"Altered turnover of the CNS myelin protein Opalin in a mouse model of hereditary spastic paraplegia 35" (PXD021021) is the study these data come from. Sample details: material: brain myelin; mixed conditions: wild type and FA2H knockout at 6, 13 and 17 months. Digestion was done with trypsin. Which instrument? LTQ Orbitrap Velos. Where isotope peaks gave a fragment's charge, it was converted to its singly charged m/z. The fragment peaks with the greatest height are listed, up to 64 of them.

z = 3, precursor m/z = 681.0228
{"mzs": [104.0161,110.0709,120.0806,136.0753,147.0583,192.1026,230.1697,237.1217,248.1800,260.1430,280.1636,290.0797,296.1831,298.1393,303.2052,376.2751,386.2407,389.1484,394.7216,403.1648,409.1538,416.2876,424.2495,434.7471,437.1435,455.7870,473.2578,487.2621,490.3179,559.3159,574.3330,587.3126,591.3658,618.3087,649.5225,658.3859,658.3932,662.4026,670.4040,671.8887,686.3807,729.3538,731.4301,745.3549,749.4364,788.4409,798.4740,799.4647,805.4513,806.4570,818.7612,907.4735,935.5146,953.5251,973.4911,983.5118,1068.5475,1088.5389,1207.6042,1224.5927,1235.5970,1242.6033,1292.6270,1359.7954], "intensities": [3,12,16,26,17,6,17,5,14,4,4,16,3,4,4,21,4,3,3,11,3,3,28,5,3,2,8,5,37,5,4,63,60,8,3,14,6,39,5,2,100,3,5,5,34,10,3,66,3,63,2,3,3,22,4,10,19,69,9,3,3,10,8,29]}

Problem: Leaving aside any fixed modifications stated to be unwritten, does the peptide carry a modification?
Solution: Yes. Reportable: a TMT 6/10/11-plex tag on the N-terminus, propionamide on C6 and a TMT 6/10/11-plex tag on K14.

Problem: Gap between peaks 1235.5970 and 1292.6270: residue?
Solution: Observed difference: 57.0300. Matching residue: glycine (G). Residue mass: 57.0215.

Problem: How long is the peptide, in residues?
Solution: Residue count: 14.

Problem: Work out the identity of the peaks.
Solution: Imm-H (110.0709) | Imm-F (120.0806) | Imm-Y (136.0753) | whole tag (230.1697) | int(C[Propionamide]D) (290.0797) | y3++ (296.1831) | y1 (376.2751) | y6-H2O++ (394.7216) | int(LC[Propionamide]D) (403.1648) | b2 (424.2495) | b6++ (487.2621) | y2 (490.3179) | a3 (559.3159) | y3-NH3 (574.3330) | b3 (587.3126) | y3 (591.3658) | b8++ (618.3087) | a4 (658.3859) | y4 (662.4026) | b4 (686.3807) | y5-H2O (731.4301) | y5 (749.4364) | y6-H2O (788.4409) | b5 (799.4647) | y6 (806.4570) | y7-H2O (935.5146) | y7 (953.5251) | y8 (1068.5475) | b7 (1088.5389) | a8 (1207.6042) | y9-H2O (1224.5927) | b8 (1235.5970) | y9 (1242.6033) | b9 (1292.6270)

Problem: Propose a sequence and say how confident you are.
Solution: [TMT6plex]-GHYVLC[Propionamide]DFGSATNK[TMT6plex], probability 99%

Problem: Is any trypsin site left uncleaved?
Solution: No missed sites.